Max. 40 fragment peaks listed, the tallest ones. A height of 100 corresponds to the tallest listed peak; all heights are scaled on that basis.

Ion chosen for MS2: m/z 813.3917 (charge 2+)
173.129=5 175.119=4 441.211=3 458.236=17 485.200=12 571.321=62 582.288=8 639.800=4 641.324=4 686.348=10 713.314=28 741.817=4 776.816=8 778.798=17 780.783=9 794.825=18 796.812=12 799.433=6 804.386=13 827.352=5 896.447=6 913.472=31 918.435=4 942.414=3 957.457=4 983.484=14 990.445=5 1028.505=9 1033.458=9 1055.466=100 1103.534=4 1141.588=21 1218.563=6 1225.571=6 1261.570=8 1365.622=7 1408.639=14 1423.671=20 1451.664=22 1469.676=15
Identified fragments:
175.119,y1+
458.236,y4+
571.321,y5+
686.348,y6+
799.433,y7+
913.472,y8+
1028.505,y9+
1141.588,y10+
639.800,y11++
485.200,b4+
713.314,b6+
827.352,b7+
1055.466,b9+
1225.571,b11+
1451.664,b13+
441.211,y4-NH3+
896.447,y8-NH3+
1261.570,y11-NH3+
1408.639,y12-NH3+
173.129,a2+
1423.671,a13+
804.386,p-H2O++
Proposed peptide: SIFDIDNIDIGPER and a sodium ion in place of a proton (+21.982 Da), position not fixed by the fragments
P(correct): 90%
Other contenders: none in contention
Protein match: Betaine lipid synthase (BTA1, Q6DN05) | Taxon: Chlamydomonas reinhardtii

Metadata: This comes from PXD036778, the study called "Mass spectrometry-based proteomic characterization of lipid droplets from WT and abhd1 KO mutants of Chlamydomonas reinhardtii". Sample organism: Chlamydomonas reinhardtii. Experimental condition: material: isolated lipid droplets; treatment: nitrogen starvation; genotype: abhd1-1 knockout. Proteins were cut into peptides with trypsin. Data acquired on Q Exactive HF.